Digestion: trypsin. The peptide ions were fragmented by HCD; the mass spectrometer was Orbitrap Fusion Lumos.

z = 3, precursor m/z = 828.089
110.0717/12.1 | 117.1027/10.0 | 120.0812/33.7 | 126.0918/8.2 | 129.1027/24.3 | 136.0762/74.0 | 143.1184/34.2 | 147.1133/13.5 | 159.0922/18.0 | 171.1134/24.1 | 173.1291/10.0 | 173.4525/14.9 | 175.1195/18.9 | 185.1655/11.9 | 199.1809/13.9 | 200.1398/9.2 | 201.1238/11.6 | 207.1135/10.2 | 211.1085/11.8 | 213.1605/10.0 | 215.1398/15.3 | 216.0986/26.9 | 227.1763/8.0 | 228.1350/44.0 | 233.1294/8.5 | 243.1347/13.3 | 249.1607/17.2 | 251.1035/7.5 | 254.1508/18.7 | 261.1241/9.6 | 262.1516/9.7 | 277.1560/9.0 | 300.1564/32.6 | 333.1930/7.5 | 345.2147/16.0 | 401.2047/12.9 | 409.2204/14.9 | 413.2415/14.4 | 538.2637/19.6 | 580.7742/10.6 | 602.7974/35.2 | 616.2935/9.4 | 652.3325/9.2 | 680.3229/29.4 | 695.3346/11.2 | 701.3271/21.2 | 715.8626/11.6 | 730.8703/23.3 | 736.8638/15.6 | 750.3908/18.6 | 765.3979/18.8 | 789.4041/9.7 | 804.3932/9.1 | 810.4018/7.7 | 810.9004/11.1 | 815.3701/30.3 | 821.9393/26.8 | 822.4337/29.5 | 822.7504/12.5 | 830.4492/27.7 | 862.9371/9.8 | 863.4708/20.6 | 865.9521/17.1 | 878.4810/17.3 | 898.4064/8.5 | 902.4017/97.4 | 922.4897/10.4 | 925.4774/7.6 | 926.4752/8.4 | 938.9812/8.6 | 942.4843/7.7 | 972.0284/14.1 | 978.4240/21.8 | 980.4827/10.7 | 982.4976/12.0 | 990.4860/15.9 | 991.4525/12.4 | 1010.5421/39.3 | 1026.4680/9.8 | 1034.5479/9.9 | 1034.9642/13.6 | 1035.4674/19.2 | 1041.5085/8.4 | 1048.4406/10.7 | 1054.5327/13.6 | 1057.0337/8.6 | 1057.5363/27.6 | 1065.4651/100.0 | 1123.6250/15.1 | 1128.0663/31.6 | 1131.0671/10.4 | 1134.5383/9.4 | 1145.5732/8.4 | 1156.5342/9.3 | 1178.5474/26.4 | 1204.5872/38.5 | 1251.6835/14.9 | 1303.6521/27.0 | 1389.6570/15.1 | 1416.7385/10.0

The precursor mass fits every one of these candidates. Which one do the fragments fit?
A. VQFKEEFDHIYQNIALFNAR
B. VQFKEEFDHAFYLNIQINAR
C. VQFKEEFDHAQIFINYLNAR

Result: C, VQFKEEFDHAQIFINYLNAR. Matched b and y fragment ions: 6 for A, 8 for B and 15 for C.

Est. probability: 99%
Assignments: 110.0717 (imm(H)), 120.0812 (imm(F)), 136.0762 (imm(Y)), 175.1195 (y1), 200.1398 (a2), 211.1085 (b2-NH3), 228.1350 (b2), 538.2637 (int FINY), 580.7742 (b9(2+)), 616.2935 (b10(2+)), 680.3229 (b11(2+)), 736.8638 (b12(2+)), 750.3908 (y6), 810.4018 (b13(2+)), 810.9004 (b13(2+) M+1), 863.4708 (y7), 990.4860 (y16(2+)), 1010.5421 (y8), 1054.5327 (y17(2+)), 1123.6250 (y9), 1128.0663 (y18(2+)), 1145.5732 (b19-H2O(2+)), 1251.6835 (y10)